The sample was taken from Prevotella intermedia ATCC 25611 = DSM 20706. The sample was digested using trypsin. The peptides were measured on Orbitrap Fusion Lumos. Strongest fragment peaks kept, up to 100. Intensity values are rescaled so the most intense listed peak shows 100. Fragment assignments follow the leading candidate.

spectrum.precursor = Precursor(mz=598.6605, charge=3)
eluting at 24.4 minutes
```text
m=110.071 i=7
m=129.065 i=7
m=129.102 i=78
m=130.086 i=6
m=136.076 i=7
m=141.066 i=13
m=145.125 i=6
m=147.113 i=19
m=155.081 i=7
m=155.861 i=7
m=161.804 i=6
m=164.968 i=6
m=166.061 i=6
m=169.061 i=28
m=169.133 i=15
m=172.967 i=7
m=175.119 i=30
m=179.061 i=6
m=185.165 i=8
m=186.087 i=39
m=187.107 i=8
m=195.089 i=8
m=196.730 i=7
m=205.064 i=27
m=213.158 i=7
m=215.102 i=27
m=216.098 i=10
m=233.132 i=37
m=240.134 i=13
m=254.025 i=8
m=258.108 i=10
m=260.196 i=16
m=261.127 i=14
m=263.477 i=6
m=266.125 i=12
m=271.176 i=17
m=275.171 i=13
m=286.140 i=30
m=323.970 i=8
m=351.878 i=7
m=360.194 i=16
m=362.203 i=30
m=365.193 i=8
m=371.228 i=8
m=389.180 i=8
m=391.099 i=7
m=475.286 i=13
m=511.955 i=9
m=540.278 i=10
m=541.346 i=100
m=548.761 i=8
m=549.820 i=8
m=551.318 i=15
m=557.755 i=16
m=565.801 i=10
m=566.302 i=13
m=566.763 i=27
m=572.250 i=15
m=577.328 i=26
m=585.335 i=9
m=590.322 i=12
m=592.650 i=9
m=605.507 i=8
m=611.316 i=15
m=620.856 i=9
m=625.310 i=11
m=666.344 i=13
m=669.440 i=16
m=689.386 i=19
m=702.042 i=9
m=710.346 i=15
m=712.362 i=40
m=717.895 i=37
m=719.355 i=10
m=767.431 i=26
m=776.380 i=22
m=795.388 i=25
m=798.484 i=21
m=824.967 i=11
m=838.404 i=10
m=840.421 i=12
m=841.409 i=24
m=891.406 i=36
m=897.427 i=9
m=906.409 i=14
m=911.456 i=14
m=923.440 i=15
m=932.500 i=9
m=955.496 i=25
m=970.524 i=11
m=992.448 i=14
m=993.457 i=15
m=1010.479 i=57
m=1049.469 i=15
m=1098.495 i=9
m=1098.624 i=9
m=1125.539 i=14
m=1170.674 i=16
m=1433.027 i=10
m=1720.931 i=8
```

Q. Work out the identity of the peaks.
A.
175.119 → y1 +R
541.346 → y5
271.176 → y5++
669.440 → y6 +K
798.484 → y7 +E
1098.624 → y11
549.820 → y11++
585.335 → y12++ +A
620.856 → y13++ +A
689.386 → y14++ +H
717.895 → y15++ +G
767.431 → y16++ +V
511.955 → y16+++
261.127 → b2 +M(+15.99)L
360.194 → b3 +V
625.310 → b6 +GHA
897.427 → b10
1125.539 → b12 +VE
932.500 → b11-CH4SO
233.132 → a2
577.328 → precursor-CH4SO+++
592.650 → precursor-H2O+++
216.098 → int AGS
266.125 → int GHA
365.193 → int VGHA
110.071 → imm H

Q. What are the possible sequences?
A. M(+15.99)LVGHAAGSGVEKPVAVR, probability 99%
Likely also present: VDAAQTATYTR (2+, m/z 598.80): b2 215.102, b3 286.140, y4 540.278, y5 611.316, y6 712.362, y7 840.421, y8 911.456